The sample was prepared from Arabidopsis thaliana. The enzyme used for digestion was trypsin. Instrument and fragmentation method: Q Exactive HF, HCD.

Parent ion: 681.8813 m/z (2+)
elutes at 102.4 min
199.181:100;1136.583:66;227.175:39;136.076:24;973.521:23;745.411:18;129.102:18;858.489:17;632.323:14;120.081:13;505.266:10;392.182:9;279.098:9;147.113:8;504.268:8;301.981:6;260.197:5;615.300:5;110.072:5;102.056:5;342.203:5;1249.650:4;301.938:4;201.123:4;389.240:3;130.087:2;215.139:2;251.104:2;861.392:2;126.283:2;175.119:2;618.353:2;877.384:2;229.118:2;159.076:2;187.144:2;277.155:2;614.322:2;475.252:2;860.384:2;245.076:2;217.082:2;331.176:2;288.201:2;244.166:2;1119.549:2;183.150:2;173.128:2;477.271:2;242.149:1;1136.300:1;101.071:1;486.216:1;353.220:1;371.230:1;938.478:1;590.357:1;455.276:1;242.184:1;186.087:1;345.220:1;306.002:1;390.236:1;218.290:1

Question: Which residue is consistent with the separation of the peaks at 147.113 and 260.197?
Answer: The residue matching the gap of 113.084 is leucine or isoleucine (L/I), residue mass 113.084.

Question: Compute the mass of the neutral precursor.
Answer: It is 1361.748 Da, since (m/z − 1.00728) × 2 gives that value.

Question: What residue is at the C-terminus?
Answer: It is lysine (K).

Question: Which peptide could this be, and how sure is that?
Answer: LIYDLLQDELK [0.99]

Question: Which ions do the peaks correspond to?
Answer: 101.071 = Q immonium, 102.056 = E immonium, 129.102 = y1-H2O, 130.087 = y1-NH3, 136.076 = Y immonium, 147.113 = y1, 199.181 = a2, 201.123 = internal-DL-CO, 217.082 = internal-DE-CO, 227.175 = b2, 229.118 = internal-DL, 242.149 = internal-LQ, 242.184 = y2-H2O, 245.076 = internal-DE, 251.104 = internal-YD-CO, 260.197 = y2, 277.155 = internal-IY, 279.098 = internal-YD, 342.203 = internal-DLL, 371.230 = y3-H2O, 389.240 = y3, 390.236 = b3, 392.182 = internal-IYD, 477.271 = a4, 504.268 = y4, 505.266 = b4, 590.357 = a5, 614.322 = y5-H2O, 615.300 = y5-NH3, 618.353 = b5, 632.323 = y5, 745.411 = y6, 858.489 = y7, 973.521 = y8, 1119.549 = y9-NH3, 1136.583 = y9

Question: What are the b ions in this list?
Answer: b2, b3, b4 and b5.